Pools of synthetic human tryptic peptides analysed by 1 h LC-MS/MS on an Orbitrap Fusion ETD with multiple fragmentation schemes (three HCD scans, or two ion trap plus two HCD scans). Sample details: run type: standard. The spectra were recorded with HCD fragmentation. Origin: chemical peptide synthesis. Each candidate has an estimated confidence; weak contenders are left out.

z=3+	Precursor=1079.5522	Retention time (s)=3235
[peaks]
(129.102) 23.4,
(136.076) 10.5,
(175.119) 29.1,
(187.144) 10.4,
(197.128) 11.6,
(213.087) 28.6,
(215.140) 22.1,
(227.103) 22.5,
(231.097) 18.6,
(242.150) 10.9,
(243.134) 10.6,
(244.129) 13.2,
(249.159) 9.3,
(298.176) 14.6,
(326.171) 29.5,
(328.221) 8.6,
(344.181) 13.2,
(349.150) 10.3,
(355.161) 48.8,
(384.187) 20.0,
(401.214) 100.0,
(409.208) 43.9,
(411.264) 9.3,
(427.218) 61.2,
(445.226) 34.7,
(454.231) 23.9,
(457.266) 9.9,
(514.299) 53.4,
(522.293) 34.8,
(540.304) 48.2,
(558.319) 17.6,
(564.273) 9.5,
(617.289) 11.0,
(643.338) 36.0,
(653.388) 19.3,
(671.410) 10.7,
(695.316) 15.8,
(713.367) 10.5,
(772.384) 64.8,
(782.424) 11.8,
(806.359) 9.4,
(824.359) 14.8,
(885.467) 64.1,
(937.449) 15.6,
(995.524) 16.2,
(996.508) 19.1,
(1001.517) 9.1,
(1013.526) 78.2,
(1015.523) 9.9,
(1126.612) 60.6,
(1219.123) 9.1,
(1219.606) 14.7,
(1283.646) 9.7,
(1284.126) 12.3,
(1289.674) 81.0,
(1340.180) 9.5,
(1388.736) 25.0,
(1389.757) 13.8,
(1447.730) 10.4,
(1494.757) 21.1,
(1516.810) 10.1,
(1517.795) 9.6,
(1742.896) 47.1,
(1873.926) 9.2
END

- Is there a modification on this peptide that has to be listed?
  No, none to report.

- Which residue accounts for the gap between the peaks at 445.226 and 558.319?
  The spacing comes out at 113.093. That corresponds to leucine or isoleucine (L/I), residue mass 113.084.

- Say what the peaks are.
  175.119 y1 | 401.214 y3 | 514.299 y4 | 643.338 y5 | 772.384 y6 | 885.467 y7 | 1013.526 y8 | 1126.612 y9 | 1289.674 y10 | 1388.736 y11 | 1516.810 y12 | 1742.896 y14 | 1873.926 y15 | 1001.517 y16²⁺ | 1219.123 y20²⁺ | 1283.646 y21²⁺ | 1340.180 y22²⁺ | 231.097 b2 | 344.181 b3 | 445.226 b4 | 558.319 b5 | 671.410 b6 | 1494.757 b13 | 384.187 y3-NH3 | 995.524 y8-H2O | 996.508 y8-NH3 | 213.087 b2-H2O | 326.171 b3-H2O | 427.218 b4-H2O | 540.304 b5-H2O | 653.388 b6-H2O | 782.424 b7-H2O | 187.144 internal-TI-CO | 197.128 internal-TI-H2O | 215.140 internal-TI | 227.103 internal-PE | 242.150 internal-IQ | 243.134 internal-LE | 328.221 internal-ITL | 349.150 internal-YGQ | 355.161 internal-PEQ | 454.231 internal-PEQV | 457.266 internal-TLLE | 617.289 internal-PEQVY | 136.076 Y immonium

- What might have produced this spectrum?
  1. ETITLLESYGQKMPEQVYIQLEELPER, 0.99